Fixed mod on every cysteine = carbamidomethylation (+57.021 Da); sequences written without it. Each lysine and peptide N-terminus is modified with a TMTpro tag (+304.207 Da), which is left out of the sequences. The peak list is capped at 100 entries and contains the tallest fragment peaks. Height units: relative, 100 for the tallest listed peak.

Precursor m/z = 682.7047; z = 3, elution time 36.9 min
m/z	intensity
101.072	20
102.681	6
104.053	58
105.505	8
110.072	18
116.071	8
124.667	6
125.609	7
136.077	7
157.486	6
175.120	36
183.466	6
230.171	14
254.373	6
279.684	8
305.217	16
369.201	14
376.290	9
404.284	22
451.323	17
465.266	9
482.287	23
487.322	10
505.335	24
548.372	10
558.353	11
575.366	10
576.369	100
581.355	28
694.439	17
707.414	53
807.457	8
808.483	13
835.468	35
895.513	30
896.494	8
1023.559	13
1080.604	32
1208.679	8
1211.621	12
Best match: VTAMQMGQSNLVLGHR
How sure: very strong
Other candidates: nothing close
Chemical formula: C80[13C]7H149N25[15N]2O25S2 | Monoisotopic mass: 2045.0835 Da | Precursor mass error: +4.3 ppm | Share of listed intensity explained: 79% | Cleavages seen: 13 of 15 | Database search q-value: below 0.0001 | Precursor neutral mass: 2045.092 Da | Residues the ladder does not order: G7-Q8, G14-H15
Fragment matches: 101.072 (immonium Q); 104.053 (immonium M); 110.072 (immonium H); 175.120 (y1); 305.217 (intact tag); 369.201 (y3); 376.290 (a1); 404.284 (b1); 482.287 (y4); 487.322 (b2-H2O); 505.335 (b2); 548.372 (a3); 558.353 (b3-H2O); 576.369 (b3); 581.355 (y5); 694.439 (y6); 707.414 (b4); 808.483 (y7); 835.468 (b5); 895.513 (y8); 1023.559 (p++); 1080.604 (y10)

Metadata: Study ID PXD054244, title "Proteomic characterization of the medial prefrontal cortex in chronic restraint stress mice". This one is from Mus musculus. Sample conditions: material: medial prefrontal cortex. The protease used was trypsin. Spectra from Orbitrap Fusion Lumos.